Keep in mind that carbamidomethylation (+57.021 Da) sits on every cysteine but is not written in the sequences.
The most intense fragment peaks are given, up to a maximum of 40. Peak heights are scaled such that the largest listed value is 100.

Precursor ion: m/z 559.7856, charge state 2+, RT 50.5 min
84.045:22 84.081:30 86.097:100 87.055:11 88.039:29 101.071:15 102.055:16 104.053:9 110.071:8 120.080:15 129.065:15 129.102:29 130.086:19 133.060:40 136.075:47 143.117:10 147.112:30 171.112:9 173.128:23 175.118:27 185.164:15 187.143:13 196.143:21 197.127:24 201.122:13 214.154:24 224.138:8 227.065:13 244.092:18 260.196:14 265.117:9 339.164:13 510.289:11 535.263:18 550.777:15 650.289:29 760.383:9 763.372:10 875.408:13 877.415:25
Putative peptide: QINIDCVTR (prob. 99%)
Modified residues: only the fixed ones; Matched intensity: 42%; Backbone bonds with an ion: 5 of 8; From protein: Regulator of G-protein signaling 1 (RGS13, A0A671VPF3); Location: 71-79; Organism: Sparus aurata; Observed mass: 1117.557 Da
Peak labels:
mz,ion
175.118,y1
535.263,y4
650.289,y5
763.372,y6
877.415,y7
224.138,b2-H2O
339.164,b3-NH3
101.071,a1
214.154,a2
550.777,p-H2O 2+
84.045,immonium Q-NH3
86.097,immonium L/I
87.055,immonium N
88.039,immonium D

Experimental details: The material is from Sparus aurata. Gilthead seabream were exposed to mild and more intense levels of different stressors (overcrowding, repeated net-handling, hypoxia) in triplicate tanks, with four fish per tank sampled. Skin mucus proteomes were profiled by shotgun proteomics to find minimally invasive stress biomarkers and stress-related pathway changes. Sample details: material: skin mucus; treatment: hypoxia. Protease for the digest: trypsin. Measurements were performed with Q Exactive as the instrument.